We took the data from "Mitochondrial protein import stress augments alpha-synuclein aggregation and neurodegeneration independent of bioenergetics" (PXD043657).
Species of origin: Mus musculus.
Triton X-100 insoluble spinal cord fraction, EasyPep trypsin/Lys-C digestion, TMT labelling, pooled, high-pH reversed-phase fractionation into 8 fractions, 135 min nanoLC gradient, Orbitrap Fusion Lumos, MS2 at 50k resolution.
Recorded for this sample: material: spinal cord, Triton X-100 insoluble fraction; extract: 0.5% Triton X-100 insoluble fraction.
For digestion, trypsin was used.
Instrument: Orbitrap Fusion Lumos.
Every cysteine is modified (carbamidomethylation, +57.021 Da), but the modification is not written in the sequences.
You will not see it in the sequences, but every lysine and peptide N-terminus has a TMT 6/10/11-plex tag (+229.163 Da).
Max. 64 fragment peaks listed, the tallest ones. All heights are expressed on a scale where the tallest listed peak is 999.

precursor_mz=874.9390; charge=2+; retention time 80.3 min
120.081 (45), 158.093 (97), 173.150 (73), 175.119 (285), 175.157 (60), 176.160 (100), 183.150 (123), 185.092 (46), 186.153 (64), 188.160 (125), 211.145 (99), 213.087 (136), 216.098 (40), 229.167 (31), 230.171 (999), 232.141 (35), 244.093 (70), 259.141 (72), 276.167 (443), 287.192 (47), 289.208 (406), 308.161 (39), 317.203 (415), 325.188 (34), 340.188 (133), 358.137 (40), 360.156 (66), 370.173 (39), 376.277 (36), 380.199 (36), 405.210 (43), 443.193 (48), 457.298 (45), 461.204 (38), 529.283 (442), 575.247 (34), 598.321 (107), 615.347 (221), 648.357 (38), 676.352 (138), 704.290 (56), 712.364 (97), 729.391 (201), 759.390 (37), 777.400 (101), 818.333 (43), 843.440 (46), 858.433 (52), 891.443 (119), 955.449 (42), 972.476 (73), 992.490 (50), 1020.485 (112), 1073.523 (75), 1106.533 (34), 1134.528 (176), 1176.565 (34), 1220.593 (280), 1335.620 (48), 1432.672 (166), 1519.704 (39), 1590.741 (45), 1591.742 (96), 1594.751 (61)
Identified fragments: whole tag 230.171; y2 276.167; b3 529.283; b1 317.203; a1 289.208; y1 175.119; y10 1220.593; y5 615.347; y6 729.391; b8 1134.528; y12 1432.672; b4 676.352; internal-PD 213.087; internal-PLE 340.188; internal-PL-CO 183.150; b6 891.443; b7 1020.485; y5-NH3 598.321; b5 777.400; internal-PL 211.145; y1-NH3 158.093; y6-NH3 712.364; y9 1073.523; y8 972.476; y2-NH3 259.141; internal-NE 244.093; internal-PDF 360.156; internal-PDFTNE 704.290; y7 858.433; a7 992.490; y11 1335.620; internal-PD-CO 185.092; imm F 120.081; y3 405.210; y8-NH3 955.449; internal-NEN 358.137; internal-TN 216.098; internal-PDFT 461.204; a4 648.357; b5-H2O 759.390; a8 1106.533; internal-PDFTN 575.247; internal-NPL 325.188
Candidate: SPDFTNENPLETR
Probability: 99%
Chemical formula: C72[13C]4H118N19[15N]O27
Mass error: +3.1 ppm
Cleavages seen: 11 of 12
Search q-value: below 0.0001
Protein match: Sodium/potassium-transporting ATPase subunit alpha-1 (Atp1a1, Q8VDN2)
Position in protein: 228-240
Species: Mus musculus